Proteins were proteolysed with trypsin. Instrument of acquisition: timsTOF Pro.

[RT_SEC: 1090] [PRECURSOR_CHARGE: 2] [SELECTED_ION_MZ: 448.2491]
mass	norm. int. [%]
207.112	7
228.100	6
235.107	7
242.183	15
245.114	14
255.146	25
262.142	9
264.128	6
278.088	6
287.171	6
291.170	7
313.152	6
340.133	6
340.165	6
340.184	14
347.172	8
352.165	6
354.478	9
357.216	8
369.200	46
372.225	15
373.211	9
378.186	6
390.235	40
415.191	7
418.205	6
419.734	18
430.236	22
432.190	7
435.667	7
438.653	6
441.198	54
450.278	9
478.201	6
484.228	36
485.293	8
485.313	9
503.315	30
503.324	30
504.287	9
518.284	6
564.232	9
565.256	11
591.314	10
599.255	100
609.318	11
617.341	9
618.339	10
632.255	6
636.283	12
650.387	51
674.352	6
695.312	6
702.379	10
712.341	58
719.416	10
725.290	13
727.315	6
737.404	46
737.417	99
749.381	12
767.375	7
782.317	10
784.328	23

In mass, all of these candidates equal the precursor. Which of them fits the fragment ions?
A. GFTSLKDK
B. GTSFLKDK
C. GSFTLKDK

Selected: B, GTSFLKDK.

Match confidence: 99%
Interpreted peaks:
- y6, 737.417
- y5, 650.387
- y3, 390.235
- y4, 503.315
- y7++, 419.734
- y3-H2O, 372.225
- y2-NH3, 245.114
- b7, 749.381
- y6-H2O, 719.416
- y2, 262.142
- y4-H2O, 485.313
- b6-NH3, 617.341
- y3-NH3, 373.211
- b3-H2O, 228.100